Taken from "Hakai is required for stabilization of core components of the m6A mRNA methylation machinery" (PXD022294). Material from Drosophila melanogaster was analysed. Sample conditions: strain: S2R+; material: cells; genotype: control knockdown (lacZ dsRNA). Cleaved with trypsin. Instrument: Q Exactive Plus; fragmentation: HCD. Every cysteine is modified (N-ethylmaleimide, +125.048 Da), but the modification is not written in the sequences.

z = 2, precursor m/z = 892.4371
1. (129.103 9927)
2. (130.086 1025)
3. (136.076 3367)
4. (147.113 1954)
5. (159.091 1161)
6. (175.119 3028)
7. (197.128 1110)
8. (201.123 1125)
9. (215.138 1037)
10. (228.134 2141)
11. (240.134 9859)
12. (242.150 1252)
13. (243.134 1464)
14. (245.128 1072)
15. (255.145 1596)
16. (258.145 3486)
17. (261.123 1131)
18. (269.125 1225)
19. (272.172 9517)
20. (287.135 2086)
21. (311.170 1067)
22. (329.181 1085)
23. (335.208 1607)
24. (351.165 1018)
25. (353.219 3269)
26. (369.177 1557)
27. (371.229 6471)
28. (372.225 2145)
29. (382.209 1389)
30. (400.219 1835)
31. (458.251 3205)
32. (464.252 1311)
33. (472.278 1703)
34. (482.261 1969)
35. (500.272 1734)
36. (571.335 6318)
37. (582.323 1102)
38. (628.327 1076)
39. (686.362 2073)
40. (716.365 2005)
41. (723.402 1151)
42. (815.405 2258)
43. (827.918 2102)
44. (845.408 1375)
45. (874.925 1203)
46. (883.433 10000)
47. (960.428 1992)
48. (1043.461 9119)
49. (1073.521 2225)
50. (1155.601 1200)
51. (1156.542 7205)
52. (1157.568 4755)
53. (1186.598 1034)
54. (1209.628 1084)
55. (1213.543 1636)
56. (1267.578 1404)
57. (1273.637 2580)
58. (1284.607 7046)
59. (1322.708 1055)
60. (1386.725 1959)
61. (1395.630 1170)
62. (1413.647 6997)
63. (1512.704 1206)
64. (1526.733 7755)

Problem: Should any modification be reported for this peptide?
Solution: No, none.

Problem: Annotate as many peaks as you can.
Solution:
m/z 159.091: imm(W)
m/z 175.119: y1
m/z 215.138: internal-LE-CO
m/z 240.134: b2-H2O
m/z 242.150: internal-QL
m/z 243.134: internal-LE
m/z 255.145: y2-NH3
m/z 258.145: b2
m/z 272.172: y2
m/z 353.219: b3-H2O
m/z 371.229: b3
m/z 458.251: y3
m/z 472.278: a4
m/z 482.261: b4-H2O
m/z 500.272: b4
m/z 571.335: y4
m/z 628.327: b5
m/z 686.362: y5
m/z 723.402: b6-H2O
m/z 815.405: y6
m/z 827.918: y12²⁺
m/z 883.433: precursor-H2O²⁺
m/z 1043.461: y7
m/z 1156.542: y8
m/z 1213.543: b9
m/z 1267.578: y9-NH3
m/z 1284.607: y9
m/z 1395.630: y10-H2O
m/z 1413.647: y10
m/z 1512.704: b11
m/z 1526.733: y11

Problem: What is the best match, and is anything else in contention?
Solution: EKLEQLCEDLWPR
How sure: 99%